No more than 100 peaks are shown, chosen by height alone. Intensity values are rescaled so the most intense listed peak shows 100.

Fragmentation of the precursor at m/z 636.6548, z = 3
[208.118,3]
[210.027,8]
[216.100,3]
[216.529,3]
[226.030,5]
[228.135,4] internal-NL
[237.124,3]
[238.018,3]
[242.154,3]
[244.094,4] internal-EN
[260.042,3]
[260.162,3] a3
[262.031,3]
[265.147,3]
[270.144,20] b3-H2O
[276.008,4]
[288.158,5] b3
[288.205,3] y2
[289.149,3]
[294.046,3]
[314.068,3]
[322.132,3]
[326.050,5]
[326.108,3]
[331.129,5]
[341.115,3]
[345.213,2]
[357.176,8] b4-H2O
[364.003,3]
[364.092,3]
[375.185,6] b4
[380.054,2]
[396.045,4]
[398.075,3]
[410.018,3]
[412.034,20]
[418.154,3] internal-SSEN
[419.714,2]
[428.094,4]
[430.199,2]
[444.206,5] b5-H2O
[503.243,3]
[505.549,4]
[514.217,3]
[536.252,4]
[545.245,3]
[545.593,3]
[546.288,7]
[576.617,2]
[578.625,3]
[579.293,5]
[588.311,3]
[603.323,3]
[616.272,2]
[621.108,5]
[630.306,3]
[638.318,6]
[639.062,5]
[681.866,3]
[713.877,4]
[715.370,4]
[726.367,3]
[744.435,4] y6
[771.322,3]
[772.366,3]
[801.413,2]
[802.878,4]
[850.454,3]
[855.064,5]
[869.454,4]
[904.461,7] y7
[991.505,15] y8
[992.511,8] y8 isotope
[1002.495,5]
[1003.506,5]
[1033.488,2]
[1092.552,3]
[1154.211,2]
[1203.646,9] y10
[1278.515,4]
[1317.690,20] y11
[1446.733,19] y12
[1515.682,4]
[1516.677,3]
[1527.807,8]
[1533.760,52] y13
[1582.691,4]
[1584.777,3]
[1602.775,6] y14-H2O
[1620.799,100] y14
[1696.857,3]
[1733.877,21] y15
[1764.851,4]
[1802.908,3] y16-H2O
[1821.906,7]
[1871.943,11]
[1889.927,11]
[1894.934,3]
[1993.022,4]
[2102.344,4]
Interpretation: SSLSSENLVSC[+57.0215]VDKNLR [firm]
Chemical formula: C77H134N24O30S
Monoisotopic mass: 1906.9418 Da
Mass error: +0.4 ppm
Share of listed intensity explained: 51%
Bond coverage: 10 of 16
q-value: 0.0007
Protein's organism: Saccharomyces cerevisiae
Precursor neutral mass: 1906.943 Da
Order taken from the database: L8-V9, V12-N15, L16-R17

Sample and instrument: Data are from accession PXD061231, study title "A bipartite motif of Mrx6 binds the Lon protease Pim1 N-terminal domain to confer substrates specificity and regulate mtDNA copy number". The material is from Saccharomyces cerevisiae. Sample conditions: material: mitochondria. Enzymatic digestion was performed using trypsin. Recorded on impact II. The software merged each recognised isotope cluster into one peak at charge 1.